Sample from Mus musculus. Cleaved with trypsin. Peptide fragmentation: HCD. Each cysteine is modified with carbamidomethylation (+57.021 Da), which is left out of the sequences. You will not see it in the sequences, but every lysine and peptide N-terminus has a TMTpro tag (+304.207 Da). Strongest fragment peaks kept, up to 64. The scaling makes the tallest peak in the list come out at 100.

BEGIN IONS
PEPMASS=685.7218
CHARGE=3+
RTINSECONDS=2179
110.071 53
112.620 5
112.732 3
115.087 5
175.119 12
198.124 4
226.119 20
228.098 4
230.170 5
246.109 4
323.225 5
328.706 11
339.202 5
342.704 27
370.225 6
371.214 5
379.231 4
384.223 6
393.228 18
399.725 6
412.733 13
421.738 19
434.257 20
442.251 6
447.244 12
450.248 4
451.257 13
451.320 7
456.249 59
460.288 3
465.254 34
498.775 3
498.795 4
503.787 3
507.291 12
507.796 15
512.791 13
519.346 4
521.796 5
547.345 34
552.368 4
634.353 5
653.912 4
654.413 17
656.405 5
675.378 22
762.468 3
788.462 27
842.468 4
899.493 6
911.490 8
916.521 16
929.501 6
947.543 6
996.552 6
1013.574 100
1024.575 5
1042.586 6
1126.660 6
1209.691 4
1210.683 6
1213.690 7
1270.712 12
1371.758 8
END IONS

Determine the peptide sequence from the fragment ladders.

The precursor ion (m/z 685.7218, charge 3+) has a neutral mass of 2054.144 Da.

y ions read from the C-terminal end; the starting point is water plus a proton (19.018):
y1 175.119: +156.101 = R
y ion 460.288: +285.169 = a stretch of undetermined residues
y ion 675.378: +215.090 = a gap that may be N + T, or Q + S (this step gives no order)
y ion 788.462: +113.084 = L/I
y ion 916.521: +128.059 = Q
y ion 1013.574: +97.053 = P
y ion 1126.660: +113.086 = L/I
y ion 1213.690: +87.030 = S
y ion 1270.712: +57.022 = G
y ion 1371.758: +101.046 = T
From the last y ion to the whole peptide (MH+): 683.39 = a stretch of undetermined residues

We read the b series from the N-terminus, starting from a proton (1.007):
b1 434.257: +433.250 = E with the terminal +304.21
b2 547.345: +113.088 = L/I
b ion 842.468: +295.123 = a stretch of undetermined residues
b ion 929.501: +87.033 = S
b ion 1042.586: +113.085 = L/I

Given the precursor mass, the b ion at 547.345 and the y ion at 1371.758 break bonds that are 137.06 apart: H

Result: ELHTGSLPQL<gap 215.090><gap 285.169>R, incomplete where a mass is shown. L is written for L/I.

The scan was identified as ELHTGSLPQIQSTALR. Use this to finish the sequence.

The gap of 215.090 is QS, calculated 215.091.
The gap of 285.169 is TAL, calculated 285.169.
Its calculated mass is 2054.144 Da, and the precursor gives 2054.144.

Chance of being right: 99%
Annotation: 110.071 (Imm-H); 175.119 (y(1)); 198.124 (int(PQ-CO)); 226.119 (int(PQ)); 228.098 (int(TGS-H2O)); 246.109 (int(TGS)); 339.202 (int(LPQ)); 342.704 (b(3)++); 384.223 (b(4)-H2O++); 393.228 (b(4)++); 412.733 (b(5)-H2O++); 421.738 (b(5)++); 434.257 (b(1)); 450.248 (y(8)-NH3++); 456.249 (b(6)-H2O++); 460.288 (y(4)); 465.254 (b(6)++); 498.775 (y(9)-NH3++); 507.291 (y(9)++); 512.791 (b(7)-H2O++); 519.346 (a(2)); 521.796 (b(7)++); 547.345 (b(2)); 634.353 (b(9)++); 656.405 (a(3)); 675.378 (y(6)); 788.462 (y(7)); 842.468 (b(5)); 899.493 (y(8)-NH3); 911.490 (b(6)-H2O); 916.521 (y(8)); 929.501 (b(6)); 996.552 (y(9)-NH3); 1013.574 (y(9)); 1024.575 (b(7)-H2O); 1042.586 (b(7)); 1126.660 (y(10)); 1213.690 (y(11)); 1270.712 (y(12)); 1371.758 (y(13))